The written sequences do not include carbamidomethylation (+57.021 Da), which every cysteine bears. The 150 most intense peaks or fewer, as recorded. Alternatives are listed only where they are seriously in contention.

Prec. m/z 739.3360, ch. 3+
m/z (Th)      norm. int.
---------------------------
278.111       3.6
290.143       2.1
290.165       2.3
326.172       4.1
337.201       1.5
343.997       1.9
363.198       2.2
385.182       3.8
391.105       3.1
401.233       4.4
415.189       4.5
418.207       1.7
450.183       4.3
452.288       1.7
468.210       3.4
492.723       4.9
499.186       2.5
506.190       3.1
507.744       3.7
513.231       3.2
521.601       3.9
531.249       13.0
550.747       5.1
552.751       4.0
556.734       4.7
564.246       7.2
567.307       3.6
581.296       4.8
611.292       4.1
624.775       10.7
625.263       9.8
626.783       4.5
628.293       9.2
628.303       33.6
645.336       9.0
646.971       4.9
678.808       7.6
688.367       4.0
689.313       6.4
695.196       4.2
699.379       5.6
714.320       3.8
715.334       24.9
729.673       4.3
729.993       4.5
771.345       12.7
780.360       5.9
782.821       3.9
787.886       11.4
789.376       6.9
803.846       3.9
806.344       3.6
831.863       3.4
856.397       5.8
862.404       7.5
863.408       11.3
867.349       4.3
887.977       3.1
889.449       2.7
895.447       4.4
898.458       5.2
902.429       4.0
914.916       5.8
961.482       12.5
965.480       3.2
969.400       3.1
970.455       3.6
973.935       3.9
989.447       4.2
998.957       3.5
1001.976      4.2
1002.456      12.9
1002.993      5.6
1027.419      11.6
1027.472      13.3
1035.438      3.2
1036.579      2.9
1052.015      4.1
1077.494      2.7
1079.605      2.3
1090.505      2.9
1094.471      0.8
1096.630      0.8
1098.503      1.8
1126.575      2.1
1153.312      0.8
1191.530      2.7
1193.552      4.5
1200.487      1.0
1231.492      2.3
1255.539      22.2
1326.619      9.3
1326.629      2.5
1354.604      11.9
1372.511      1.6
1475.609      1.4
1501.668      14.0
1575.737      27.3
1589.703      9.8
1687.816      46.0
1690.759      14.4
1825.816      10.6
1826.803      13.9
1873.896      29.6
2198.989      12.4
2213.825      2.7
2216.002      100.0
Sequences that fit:
1) YGGLHFSDQVEVFSPPGSDR with a sodium ion in place of a proton (+21.982 Da) (unlocalised) (prob. 90%)
Species: Mus musculus
Fragment assignments:
2216.002	precursor
628.303	y6
715.334	y7
1255.539	b11
1501.668	b13
531.249	y5
771.345	y14 2+
961.482	y9
1354.604	b12
1027.419	b9
1825.816	y16
862.404	y8
646.971	y17 3+
450.183	b8 2+
989.447	y18-H2O 2+
278.111	b3
513.231	y5-H2O
1090.505	y10
290.143	y2

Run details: Sampled organism(s): Mus musculus. Sample details: material: sperm from caudal epididymis; time: 8 weeks old; multiplexed genotypes: Tmem232 knockout and wild type. Peptides were produced with trypsin as the protease. Acquired on timsTOF Pro. Note that fragments of known charge are reported as if singly charged.